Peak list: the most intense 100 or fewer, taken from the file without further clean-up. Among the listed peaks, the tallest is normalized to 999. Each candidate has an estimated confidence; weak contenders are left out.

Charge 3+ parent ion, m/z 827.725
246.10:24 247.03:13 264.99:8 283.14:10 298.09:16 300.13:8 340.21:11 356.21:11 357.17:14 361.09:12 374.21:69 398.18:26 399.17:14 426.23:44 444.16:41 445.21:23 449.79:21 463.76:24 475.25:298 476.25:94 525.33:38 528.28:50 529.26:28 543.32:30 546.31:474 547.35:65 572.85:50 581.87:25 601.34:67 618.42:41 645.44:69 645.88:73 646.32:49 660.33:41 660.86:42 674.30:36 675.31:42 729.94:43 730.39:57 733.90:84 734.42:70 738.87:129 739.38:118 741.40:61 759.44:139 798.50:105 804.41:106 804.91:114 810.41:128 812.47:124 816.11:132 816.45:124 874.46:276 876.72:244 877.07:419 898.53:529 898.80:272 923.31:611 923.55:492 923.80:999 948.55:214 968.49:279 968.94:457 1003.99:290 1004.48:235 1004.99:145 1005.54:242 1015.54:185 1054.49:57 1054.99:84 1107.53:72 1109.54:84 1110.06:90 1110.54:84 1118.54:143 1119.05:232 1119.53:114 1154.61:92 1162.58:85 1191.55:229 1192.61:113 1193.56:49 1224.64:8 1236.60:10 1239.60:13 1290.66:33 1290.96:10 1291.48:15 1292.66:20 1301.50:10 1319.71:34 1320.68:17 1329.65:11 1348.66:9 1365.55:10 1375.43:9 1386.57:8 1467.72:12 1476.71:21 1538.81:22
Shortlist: {"LHFYGGPTAAFQGEMDNVATQAR": 0.99}
PTMs: none
Calculated monoisotopic mass: 2480.1543 Da
Explained intensity: 41%
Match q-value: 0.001
Source protein: Uncharacterized protein (BAE27_13110, A0A1E7YJW1)
Location: 13-35
Observed mass: 2480.153 Da
Order not shown by the fragments: L1-F3, Y4-G5, P7-A10, A22-R23
Ion assignments: 246.10 = y2 | 374.21 = y3 | 475.25 = y4 | 546.31 = y5 | 645.44 = y6 | 759.44 = y7 | 874.46 = y8 | 1005.54 = y9 | 1191.55 = y11 | 1319.71 = y12 | 660.33 = y12²⁺ | 733.90 = y13²⁺ | 398.18 = b3 | 618.42 = b5 | 675.31 = b6 | 1015.54 = b10 | 1162.58 = b11 | 581.87 = b11²⁺ | 1290.66 = b12 | 645.88 = b12²⁺ | 674.30 = b13²⁺ | 1476.71 = b14 | 738.87 = b14²⁺ | 804.41 = b15²⁺ | 968.49 = b18²⁺ | 1003.99 = b19²⁺ | 1054.49 = b20²⁺ | 1118.54 = b21²⁺ | 528.28 = y5-H2O | 741.40 = y7-H2O | 923.55 = y18-H2O²⁺ | 543.32 = b4-H2O | 572.85 = b11-H2O²⁺ | 729.94 = b14-H2O²⁺ | 1109.54 = b21-H2O²⁺ | 476.25 = y4 13C | 547.35 = y5 13C | 1192.61 = y11 13C | 1320.68 = y12 13C

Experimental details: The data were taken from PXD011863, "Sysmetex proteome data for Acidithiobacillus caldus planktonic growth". organism=Acidithiobacillus caldus. Sample conditions: material: planktonic cells. The sample was digested using trypsin. Instrument used: LTQ Orbitrap Elite. Fragment masses are of low resolution, good to about 0.5 m/z.